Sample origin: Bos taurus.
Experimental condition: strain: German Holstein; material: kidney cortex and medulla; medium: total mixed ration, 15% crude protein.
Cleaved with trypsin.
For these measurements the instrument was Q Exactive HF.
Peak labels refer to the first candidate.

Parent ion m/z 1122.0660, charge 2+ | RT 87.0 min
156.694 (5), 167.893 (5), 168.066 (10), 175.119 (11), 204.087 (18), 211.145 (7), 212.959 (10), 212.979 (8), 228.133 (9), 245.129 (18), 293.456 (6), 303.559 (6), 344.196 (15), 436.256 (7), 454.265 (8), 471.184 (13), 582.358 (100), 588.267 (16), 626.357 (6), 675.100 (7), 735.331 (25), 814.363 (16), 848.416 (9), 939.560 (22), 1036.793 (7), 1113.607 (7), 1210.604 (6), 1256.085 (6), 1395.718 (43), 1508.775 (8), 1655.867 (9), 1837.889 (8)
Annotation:
582.36 y(5)+
939.56 y(8)+
1395.72 y(12)+
1508.78 y(13)+
1655.87 y(14)+
588.27 b(5)+
735.33 b(6)+
848.42 b(7)+
471.18 b(4)-H2O+
1837.89 b(16)-H2O+
211.15 internal IP
245.13 internal PF
344.20 internal PFV
436.26 internal PPIQ
Best match: EDPFVFIPEDDPLFPPIQK
Assignment confidence: highly likely
PTMs: none | Molecular formula: C108H155N21O31 | Bonds covered: 5 of 18 | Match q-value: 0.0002 | Observed mass: 2242.117 Da | Order not shown by the fragments: E1-V5, P8-D11, P12-F14, P15-K19